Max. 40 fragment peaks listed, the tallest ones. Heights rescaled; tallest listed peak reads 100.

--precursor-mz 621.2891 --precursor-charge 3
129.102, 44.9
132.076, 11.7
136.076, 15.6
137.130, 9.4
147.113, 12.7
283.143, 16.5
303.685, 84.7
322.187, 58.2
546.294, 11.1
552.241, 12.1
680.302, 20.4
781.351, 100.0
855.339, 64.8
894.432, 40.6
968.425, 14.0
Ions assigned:
- y2, 322.187
- y4, 552.241
- y5, 680.302
- y6, 781.351
- b8, 855.339
- y7, 894.432
- b9, 968.425
Best candidate: NNHAGTMEIITQDDFR (confidence 0.90)
PTMs: none; Explained intensity: 60%; Cleavages seen: 6 of 15; Neutral mass: 1860.845 Da; Residues whose order the peaks leave open: N1-E8, F15-R16

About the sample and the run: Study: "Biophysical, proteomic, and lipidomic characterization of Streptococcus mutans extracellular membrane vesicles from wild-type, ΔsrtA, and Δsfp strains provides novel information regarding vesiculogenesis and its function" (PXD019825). The analysed material came from Streptococcus mutans serotype C. Sample details: material: cytoplasmic membrane; medium: Terleckyj defined medium; genotype: wild type. Proteins were subjected to digestion with trypsin. The instrument in this experiment was Q Exactive HF.